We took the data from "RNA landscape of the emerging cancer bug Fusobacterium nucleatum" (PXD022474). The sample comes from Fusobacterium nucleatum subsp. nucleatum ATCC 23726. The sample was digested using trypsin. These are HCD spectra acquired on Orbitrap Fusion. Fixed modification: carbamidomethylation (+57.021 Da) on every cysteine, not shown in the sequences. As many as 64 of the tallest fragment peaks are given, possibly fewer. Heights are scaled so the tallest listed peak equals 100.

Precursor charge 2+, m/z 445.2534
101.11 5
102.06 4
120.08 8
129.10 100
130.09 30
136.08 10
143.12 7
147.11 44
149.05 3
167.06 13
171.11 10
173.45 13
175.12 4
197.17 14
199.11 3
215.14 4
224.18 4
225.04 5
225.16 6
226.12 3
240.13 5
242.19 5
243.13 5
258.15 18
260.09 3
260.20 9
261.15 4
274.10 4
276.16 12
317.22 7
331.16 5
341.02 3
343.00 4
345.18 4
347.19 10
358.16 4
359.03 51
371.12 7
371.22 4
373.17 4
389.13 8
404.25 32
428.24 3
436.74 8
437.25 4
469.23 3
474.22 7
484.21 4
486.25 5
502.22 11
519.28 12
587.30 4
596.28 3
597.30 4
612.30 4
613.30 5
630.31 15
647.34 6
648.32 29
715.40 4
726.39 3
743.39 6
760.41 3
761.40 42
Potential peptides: {"KLEDSGIK": "99%"}
Modified residues: none
Formula: C38H68N10O14
Backbone bonds with an ion: 7 of 7
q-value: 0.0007
Residues whose order the peaks leave open: none
Peak labels: 147.11 [y1 +K]; 260.20 [y2 +I]; 317.22 [y3 +G]; 404.25 [y4 +S]; 519.28 [y5 +D]; 648.32 [y6 +E]; 761.40 [y7 +L]; 242.19 [b2 +KL]; 486.25 [b4 +ED]; 630.31 [b6 +SG]; 743.39 [b7 +I]; 129.10 [y1-H2O]; 130.09 [y1-NH3]; 224.18 [b2-H2O]; 225.16 [b2-NH3]; 469.23 [b4-NH3]; 612.30 [b6-H2O]; 101.11 [a1]; 715.40 [a7]; 436.74 [precursor-NH3²⁺]; 240.13 [internal SGI-H2O]; 258.15 [internal SGI]; 260.09 [internal DSG]; 358.16 [internal LED]; 373.17 [internal DSGI]; 389.13 [internal EDSG]; 102.06 [E immonium]